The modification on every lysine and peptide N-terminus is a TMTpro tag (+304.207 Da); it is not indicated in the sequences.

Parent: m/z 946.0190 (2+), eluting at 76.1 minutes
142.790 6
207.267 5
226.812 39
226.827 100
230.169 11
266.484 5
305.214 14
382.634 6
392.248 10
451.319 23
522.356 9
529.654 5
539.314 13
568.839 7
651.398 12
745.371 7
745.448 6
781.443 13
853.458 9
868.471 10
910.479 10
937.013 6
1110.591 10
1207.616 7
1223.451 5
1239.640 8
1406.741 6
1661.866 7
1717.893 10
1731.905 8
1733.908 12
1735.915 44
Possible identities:
1. SFLESLGSDQ[Deamidated]AK 99%
Theoretical neutral mass: 1890.0232 Da
Precursor error: +0.2 ppm
Share of listed intensity explained: 33%
Cleavages seen: 10 of 11
Residues whose order the peaks leave open: S8-D9
Fragment annotation:
mz,ion
305.21,tag ion
392.25,b1+
451.32,y1+
522.36,y2+
539.31,b2+
651.40,y3+
781.44,b4+
853.46,y5+
868.47,b5+
910.48,y6+
937.01,prec-H2O++
1110.59,y8+
1239.64,y9+

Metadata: The proteins underwent trypsin digestion. What were the spectra measured on? Orbitrap Fusion Lumos.